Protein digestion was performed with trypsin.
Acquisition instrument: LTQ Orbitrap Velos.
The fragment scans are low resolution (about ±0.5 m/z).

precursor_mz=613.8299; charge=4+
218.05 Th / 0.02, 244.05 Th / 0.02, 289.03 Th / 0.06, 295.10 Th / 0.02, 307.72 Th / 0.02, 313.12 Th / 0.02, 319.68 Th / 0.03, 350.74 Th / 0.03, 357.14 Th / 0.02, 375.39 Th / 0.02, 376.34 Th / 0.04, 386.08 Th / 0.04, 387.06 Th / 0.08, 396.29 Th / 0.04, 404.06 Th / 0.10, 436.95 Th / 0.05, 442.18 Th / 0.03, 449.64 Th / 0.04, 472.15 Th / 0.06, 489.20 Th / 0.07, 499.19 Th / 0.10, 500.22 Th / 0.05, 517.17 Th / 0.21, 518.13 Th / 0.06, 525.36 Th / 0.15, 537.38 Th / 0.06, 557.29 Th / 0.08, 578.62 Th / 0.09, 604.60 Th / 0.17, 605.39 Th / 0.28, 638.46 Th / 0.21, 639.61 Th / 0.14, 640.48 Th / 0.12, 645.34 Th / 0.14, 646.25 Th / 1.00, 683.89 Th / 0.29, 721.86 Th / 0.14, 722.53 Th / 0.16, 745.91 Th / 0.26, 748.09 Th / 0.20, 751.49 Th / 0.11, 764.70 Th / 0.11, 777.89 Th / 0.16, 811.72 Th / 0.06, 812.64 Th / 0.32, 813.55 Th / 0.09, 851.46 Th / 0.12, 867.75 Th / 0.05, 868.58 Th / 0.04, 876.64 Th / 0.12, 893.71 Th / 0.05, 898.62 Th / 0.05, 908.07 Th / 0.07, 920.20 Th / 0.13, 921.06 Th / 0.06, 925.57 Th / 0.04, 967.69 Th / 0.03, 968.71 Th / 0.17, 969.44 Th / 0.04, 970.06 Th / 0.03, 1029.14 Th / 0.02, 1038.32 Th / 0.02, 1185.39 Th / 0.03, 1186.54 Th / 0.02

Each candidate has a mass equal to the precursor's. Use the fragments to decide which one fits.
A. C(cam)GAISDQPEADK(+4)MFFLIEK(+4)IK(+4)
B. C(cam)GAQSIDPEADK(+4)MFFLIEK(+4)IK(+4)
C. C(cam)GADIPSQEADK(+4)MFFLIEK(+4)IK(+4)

C(cam)GADIPSQEADK(+4)MFFLIEK(+4)IK(+4), option C. Ion types: b and y; matched: 24 for A, 21 for B and 28 for C.

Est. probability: 99%
Labelled peaks:
218.05	b2
289.03	b3
319.68	y5^2+
376.34	y6^2+
386.08	b4-H2O
396.29	y3
404.06	b4
489.20	a5
499.19	b5-H2O or y12^3+
517.17	b5
518.13	b5 M+1
525.36	y4
638.46	y5
646.25	y16^3+
683.89	y17^3+
745.91	y19^3+
748.09	y12^2+
751.49	y6
764.70	y20^3+
777.89	b14^2+
812.64	y13^2+
851.46	b15^2+
876.64	y14^2+
898.62	y7
908.07	b16^2+
920.20	y15^2+
968.71	y16^2+
1029.14	b18^2+